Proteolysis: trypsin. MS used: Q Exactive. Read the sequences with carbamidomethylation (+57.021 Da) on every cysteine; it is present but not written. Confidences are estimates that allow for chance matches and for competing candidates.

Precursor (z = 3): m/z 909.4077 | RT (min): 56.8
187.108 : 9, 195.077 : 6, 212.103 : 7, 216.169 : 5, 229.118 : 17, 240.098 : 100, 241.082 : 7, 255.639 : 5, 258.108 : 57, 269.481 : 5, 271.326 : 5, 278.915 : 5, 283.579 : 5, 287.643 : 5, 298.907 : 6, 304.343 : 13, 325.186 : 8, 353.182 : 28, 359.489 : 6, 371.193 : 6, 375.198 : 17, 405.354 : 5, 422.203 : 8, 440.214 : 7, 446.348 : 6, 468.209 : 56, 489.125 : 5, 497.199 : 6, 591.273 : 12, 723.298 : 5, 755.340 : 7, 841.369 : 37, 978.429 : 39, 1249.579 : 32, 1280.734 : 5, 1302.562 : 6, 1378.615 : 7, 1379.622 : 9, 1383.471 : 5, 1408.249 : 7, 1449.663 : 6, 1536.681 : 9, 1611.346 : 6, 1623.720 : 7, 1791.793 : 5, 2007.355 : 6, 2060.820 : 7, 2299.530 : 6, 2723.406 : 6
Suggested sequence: EQLDVSGGTSESSAEGTIHSYSEAER [90%]
Precursor mass error: +2.3 ppm | Residues the ladder does not order: E1-Q2, D4-E11, G16-I18, S20-Y21, S22-E23, A24-R26
Interpreted peaks: b2-H2O at 240.098, b2 at 258.108, b4-H2O at 468.209, y8 at 978.429, y7 at 841.369, y11 at 1249.579, b3-H2O at 353.182, y3 at 375.198, internal-LD at 229.118, y5 at 591.273, y12 isotope at 1379.622, internal-VS at 187.108, y14 at 1536.681, y12 at 1378.615, b2-NH3 at 241.082, y15 at 1623.720, y13 at 1449.663, b3 at 371.193